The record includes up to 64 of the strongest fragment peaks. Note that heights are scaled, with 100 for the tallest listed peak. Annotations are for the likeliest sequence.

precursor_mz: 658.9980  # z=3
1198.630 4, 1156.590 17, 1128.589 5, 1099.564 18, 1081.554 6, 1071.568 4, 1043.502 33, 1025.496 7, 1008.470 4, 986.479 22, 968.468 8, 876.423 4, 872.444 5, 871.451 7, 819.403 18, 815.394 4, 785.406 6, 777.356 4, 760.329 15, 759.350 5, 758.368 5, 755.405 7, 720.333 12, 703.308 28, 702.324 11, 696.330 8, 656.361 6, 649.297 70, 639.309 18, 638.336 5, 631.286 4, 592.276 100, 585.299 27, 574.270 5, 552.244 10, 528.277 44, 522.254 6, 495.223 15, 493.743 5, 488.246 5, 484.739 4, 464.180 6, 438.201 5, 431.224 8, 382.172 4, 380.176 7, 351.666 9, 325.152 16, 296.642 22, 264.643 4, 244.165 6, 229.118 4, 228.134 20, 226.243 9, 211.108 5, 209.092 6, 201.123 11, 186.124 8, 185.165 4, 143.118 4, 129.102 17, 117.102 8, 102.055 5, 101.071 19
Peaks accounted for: [(101.07, "imm Q"), (102.06, "a1"), (129.10, "y1-H2O"), (201.12, "a2"), (211.11, "b2-H2O"), (228.13, "internal VQ"), (229.12, "b2"), (264.64, "y6-CH4SO²⁺"), (296.64, "y6²⁺"), (351.67, "y7-H2O²⁺"), (431.22, "y5-CH4SO"), (438.20, "y4"), (484.74, "b9-H2O²⁺"), (493.74, "b9²⁺"), (495.22, "y5"), (522.25, "b10²⁺"), (528.28, "y6-CH4SO"), (574.27, "y6-H2O"), (592.28, "y6"), (656.36, "b5"), (702.32, "y7-H2O"), (703.31, "y7-NH3"), (720.33, "y7"), (755.41, "y8-CH4SO"), (785.41, "b6"), (819.40, "y8"), (872.44, "b7"), (968.47, "b9-H2O"), (986.48, "b9"), (1025.50, "b10-H2O"), (1043.50, "b10"), (1128.59, "a11"), (1156.59, "b11")]
Candidate sequences:
  EVK(+57.02)LEESGGGLVQPGGSM(+15.99)K: 35%
  EVKLE(+57.02)ESGGGLVQPGGSM(+15.99)K: 30%
  something unlisted: 35%
The fragments leave the site open.

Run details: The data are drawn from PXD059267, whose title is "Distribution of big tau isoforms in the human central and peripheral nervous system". Sample organism: Homo sapiens. The study maps the distribution of big tau, a longer tau isoform containing exon 4a-long of MAPT, across human central and peripheral nervous tissues by mass spectrometry. These runs analyse tryptic digests of human spinal cord, sciatic nerve and brain tissue to confirm the big tau sequence. Protease: trypsin. Spectra from Orbitrap Exploris 480, fragmentation method HCD.